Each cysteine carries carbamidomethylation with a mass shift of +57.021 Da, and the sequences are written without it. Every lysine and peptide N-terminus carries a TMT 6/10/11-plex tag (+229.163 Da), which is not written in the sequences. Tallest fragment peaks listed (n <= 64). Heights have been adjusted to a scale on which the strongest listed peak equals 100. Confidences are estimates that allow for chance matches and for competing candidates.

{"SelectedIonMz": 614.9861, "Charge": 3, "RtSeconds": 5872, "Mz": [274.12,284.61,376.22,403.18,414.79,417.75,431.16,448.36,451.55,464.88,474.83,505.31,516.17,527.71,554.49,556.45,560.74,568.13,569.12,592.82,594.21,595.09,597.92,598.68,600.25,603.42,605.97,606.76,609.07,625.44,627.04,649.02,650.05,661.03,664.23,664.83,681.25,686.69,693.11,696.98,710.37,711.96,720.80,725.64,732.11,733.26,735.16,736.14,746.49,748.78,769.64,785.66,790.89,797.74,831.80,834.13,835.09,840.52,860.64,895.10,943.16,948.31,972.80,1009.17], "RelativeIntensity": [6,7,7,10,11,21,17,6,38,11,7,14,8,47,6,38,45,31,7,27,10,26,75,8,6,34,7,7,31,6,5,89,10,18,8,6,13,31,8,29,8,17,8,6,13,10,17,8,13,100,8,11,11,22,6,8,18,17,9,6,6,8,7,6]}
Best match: FQTEVNYDTLEVR
Confidence: 90%
PTMs: only the fixed ones
Elemental formula: C79[13C]4H128N19[15N]O27
Mass error: +0.1 ppm
Intensity explained: 22%
Protein's organism: Mus musculus
Stretches of unproven order: F1-E4, D8-T9
Assigned peaks:
  274.12 y2
  403.18 y3
  516.17 y4
  732.11 y6
  895.10 y7
  448.36 y7++
  1009.17 y8
  735.16 b4
  834.13 b5
  948.31 b6
  474.83 b6++
  556.45 b7++
  664.23 b9++
  720.80 b10++
  785.66 b11++
  835.09 b12++
  600.25 y5-NH3
  711.96 b10-H2O++
  505.31 y8++ or b2
  609.07 precursor-H2O+++
  736.14 b4 iso1

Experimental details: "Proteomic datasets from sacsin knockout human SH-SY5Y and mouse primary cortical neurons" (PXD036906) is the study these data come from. Sample source (organism): Mus musculus. Proteins were subjected to digestion with trypsin. The method of fragmentation was CID. MS2 resolution: low (0.5 m/z tolerance).